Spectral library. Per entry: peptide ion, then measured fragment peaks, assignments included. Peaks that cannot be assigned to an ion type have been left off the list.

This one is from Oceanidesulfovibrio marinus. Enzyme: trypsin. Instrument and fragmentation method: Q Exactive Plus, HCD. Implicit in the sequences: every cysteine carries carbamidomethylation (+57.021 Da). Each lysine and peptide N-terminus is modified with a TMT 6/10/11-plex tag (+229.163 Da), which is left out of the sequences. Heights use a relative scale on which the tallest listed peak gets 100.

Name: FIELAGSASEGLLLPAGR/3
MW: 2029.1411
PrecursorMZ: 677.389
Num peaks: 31
102.055 7 Imm-E
120.081 19 Imm-F
159.076 4 SA internal
169.097 4 PA internal
175.119 11 y1
187.071 4 EG internal
199.071 7 SE-H2O internal
217.082 10 SE internal
230.170 8 tag ion
232.140 4 y2
274.103 21 SEG internal
377.237 5 b1
383.203 12 y4-NH3
400.229 100 y4
490.320 7 b2
513.313 54 y5
619.364 23 b3
626.397 50 y6
732.449 34 b4
739.481 10 y7
796.503 39 y8
803.485 26 b5
860.507 19 b6
925.547 10 y9
929.529 14 b7-H2O
947.539 13 b7
1000.565 8 b8-H2O
1012.577 15 y10
1018.576 9 b8
1087.595 4 b9-H2O
1291.672 10 b11
Estimated probability: 99%